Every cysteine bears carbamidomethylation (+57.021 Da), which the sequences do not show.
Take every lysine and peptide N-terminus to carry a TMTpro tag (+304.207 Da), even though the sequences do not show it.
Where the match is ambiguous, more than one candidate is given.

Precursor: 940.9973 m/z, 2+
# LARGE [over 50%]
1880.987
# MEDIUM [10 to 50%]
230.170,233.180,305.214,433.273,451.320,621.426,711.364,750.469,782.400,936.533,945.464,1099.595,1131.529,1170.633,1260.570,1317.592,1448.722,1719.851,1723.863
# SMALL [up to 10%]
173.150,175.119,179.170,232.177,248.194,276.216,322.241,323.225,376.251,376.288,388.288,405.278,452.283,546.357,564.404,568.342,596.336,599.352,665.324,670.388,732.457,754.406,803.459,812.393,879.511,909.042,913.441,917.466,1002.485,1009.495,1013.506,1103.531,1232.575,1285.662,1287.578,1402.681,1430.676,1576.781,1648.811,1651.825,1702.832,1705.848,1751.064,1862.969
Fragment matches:
mz,ion
305.214,tag ion
405.278,a1
433.273,b1
451.320,y1
564.404,y2
568.342,a2
596.336,b2
621.426,y3
711.364,b3
732.457,y4-H2O
750.469,y4
754.406,a4
782.400,b4
879.511,y5
917.466,a5
936.533,y6
945.464,b5
1002.485,b6
1099.595,y7
1103.531,a7
1131.529,b7
1170.633,y8
1232.575,a8
1260.570,b8
1285.662,y9
1317.592,b9
1402.681,a10
1430.676,b10
1448.722,y10
1880.987,prec
Candidate sequences:
1. QYDAYGEEGLK, probability 99%
Modified residues: only the fixed ones | Calculated monoisotopic mass: 1879.9813 Da | Matched intensity: 68% | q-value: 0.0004 | Species: Python bivittatus | Observed mass: 1879.980 Da | Order taken from the database: none

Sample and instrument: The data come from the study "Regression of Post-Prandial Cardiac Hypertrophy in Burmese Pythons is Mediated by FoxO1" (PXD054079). The origin of the sample is Python bivittatus. Recorded for this sample: material: heart ventricle tissue; mixed: pooled feeding timepoints (TMT multiplex). The protease used was trypsin. Mass spectrometer: Q Exactive HF-X. Multiply charged fragments may be listed at their singly charged m/z, since the data were charge-deconvoluted.